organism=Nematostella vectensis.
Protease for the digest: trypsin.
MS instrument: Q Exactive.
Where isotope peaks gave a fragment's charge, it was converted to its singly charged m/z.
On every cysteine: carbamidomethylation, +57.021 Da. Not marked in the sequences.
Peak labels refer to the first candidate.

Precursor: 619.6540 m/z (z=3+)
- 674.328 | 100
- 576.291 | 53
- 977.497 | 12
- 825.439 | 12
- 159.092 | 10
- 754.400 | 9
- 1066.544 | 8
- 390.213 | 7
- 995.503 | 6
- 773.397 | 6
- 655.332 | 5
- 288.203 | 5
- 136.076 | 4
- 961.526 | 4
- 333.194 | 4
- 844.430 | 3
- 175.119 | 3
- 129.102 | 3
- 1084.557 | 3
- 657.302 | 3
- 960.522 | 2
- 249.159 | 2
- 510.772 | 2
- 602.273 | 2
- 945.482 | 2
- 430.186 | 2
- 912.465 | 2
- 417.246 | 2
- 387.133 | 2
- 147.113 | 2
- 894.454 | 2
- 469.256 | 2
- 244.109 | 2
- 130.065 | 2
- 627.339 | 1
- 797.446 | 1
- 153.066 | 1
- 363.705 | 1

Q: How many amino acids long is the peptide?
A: Length: 16 residues.

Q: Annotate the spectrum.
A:
159.092  imm(W)
175.119  y1
288.203  y2
387.133  int. PCE
417.246  y3
469.256  b4
627.339  a5
655.332  b5
657.302  y5-NH3
674.328  y5
754.400  b6
773.397  y6
797.446  a7
825.439  b7
844.430  y7
894.454  b8-H2O
912.465  b8
945.482  y8
995.503  b9-H2O
1066.544  b10-H2O
1084.557  b10

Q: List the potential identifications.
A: AFIHWVASTAVPCEIR
Confidence in the match: secure

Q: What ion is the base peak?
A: For m/z 674.328, the assignment is y5: the last 5 residues (PCEIR), charge 1+.

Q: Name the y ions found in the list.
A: y1, y2, y3, y5, y6, y7 and y8.

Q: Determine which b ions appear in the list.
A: b4, b5, b6, b7, b8 and b10.